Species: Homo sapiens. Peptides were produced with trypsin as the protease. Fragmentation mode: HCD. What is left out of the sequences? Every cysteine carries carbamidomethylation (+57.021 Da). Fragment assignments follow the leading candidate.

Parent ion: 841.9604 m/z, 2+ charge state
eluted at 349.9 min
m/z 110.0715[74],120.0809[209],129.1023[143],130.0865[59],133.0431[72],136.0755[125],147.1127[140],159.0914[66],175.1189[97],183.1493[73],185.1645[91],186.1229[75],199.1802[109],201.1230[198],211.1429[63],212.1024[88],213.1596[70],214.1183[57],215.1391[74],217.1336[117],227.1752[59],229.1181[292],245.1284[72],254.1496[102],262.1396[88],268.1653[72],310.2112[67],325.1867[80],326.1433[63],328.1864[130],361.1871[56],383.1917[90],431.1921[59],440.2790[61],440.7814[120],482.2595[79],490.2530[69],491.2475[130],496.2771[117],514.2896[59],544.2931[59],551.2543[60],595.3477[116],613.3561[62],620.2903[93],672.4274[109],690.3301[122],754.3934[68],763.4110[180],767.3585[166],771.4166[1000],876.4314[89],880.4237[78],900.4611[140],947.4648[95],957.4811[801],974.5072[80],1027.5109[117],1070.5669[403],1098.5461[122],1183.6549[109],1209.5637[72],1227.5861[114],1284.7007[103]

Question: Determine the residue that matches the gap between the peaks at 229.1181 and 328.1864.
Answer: With a residue mass of 99.0684, valine (V) matches the gap of 99.0683.

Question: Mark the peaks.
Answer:
175.1189,y1
199.1802,int. LL-CO
201.1230,a2
215.1391,int. TL
227.1752,int. LL
229.1181,b2
328.1864,b3
482.2595,b5-H2O
595.3477,b6-H2O
613.3561,b6
754.3934,y7-NH3
771.4166,y7
900.4611,y8
957.4811,y9
1070.5669,y10
1183.6549,y11
1284.7007,y12

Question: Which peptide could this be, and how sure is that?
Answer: {"VEVATLLGEPPMASLR": 0.99}

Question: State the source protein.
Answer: Spermatogenesis-associated protein 31C1 (SPATA31C1, P0DKV0), residues 707 to 722.

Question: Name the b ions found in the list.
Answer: b2, b3 and b6.

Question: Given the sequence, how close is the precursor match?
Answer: Since the calculated m/z is 841.9609, the error works out to -0.6 ppm.

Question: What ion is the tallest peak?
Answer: m/z 771.4166 is identified as y7, representing the last 7 residues (PPMASLR), charge 1+.